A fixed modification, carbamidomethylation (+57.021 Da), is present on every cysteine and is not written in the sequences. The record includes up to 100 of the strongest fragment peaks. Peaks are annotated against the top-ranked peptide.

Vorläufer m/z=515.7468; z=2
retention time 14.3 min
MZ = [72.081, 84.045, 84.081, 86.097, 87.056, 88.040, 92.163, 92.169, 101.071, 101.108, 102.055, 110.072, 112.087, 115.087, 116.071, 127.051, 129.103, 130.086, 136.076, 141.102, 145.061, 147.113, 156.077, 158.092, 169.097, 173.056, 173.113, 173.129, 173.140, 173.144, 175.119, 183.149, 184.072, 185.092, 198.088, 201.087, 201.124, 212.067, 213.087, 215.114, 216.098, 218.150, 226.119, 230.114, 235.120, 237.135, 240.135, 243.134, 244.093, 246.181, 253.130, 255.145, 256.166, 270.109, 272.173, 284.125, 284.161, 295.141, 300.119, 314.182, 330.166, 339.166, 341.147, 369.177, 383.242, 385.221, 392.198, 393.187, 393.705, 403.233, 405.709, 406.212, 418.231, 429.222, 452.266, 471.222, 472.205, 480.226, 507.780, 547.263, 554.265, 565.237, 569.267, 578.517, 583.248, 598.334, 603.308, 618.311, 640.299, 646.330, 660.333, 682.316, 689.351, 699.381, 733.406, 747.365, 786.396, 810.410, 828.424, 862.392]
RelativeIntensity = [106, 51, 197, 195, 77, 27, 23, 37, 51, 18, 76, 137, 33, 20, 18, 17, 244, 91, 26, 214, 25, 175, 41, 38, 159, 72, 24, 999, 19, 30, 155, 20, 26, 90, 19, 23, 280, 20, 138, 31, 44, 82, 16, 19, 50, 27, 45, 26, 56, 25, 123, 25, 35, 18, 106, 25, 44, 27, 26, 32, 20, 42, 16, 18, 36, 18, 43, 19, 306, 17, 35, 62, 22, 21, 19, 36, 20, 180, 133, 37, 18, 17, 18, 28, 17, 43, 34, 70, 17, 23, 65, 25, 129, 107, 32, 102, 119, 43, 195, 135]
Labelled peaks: 141.102 -> a2, 480.226 -> y9++, 169.097 -> b2, 175.119 -> y1, 862.392 -> y8, 72.081 -> imm(V), 747.365 -> y7, 102.055 -> imm(E), 660.333 -> y6, 84.045 -> imm(E-H2O), 158.092 -> y1-NH3, 471.222 -> y9-H2O++, 603.308 -> y5, 112.087 -> imm(R-NH3), 88.040 -> imm(D), 284.125 -> b3, 385.221 -> y3-H2O, 403.233 -> y3
Candidates, best first: {"APDSGAEVER": "98%"}
PTMs: none
Explained intensity: 20%
Bond coverage: 7 of 9
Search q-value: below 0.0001
Taxon: Mus musculus
Observed mass: 1029.479 Da
Stretches of unproven order: A6-E7, V8-E9
Another precursor seems to contribute: SLETNTHVK (2+, m/z 514.77): 147.113 -> y1, 201.124 -> b2, 246.181 -> y2, 330.166 -> b3, 383.242 -> y3, 598.334 -> y5, 699.381 -> y6, 828.424 -> y7

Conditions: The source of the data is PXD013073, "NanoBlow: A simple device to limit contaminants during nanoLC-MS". This sample is of Mus musculus origin. The sample: material: brain tryptic digest; dose: 100 ng peptide injected. Proteins were proteolysed with trypsin. The fragmentation method was HCD, and the measurements were made on Q Exactive.